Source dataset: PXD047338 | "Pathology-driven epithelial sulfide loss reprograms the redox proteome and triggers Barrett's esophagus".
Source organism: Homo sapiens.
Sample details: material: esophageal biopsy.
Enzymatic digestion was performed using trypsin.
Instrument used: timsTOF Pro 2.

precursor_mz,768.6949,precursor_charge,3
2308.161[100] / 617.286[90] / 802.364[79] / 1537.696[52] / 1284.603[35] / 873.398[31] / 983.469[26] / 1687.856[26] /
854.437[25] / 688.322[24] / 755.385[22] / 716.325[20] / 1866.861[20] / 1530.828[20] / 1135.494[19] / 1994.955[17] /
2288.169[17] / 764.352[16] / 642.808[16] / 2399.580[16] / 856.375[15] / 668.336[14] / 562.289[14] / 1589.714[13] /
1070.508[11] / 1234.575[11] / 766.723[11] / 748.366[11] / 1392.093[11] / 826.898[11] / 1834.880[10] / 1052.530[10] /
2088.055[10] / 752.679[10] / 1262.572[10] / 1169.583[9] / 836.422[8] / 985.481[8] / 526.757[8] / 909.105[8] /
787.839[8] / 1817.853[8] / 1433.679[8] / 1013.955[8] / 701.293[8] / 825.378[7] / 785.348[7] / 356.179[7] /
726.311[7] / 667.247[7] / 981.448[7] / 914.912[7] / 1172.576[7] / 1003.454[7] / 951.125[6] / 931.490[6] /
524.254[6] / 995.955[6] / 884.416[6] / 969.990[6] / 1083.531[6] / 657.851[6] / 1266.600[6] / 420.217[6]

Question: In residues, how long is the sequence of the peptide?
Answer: A total of 20 residues.

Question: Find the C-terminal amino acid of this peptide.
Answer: Arginine, i.e. R.

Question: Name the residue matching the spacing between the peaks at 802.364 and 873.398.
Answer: Here the gap is 71.034, a match for alanine (A) with its residue mass of 71.037.

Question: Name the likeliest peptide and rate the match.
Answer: KFYQTSVESVDFANAPEESR (almost certain)

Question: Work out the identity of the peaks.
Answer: 617.29 y5, 688.32 y6, 802.36 y7, 873.40 y8, 1135.49 y10, 668.34 b5, 854.44 b7, 983.47 b8, 1070.51 b9, 1169.58 b10, 1284.60 b11, 642.81 b11++, 856.38 y8-NH3, 836.42 b7-H2O, 526.76 b9-H2O++, 1266.60 b11-H2O, 884.42 b16-NH3++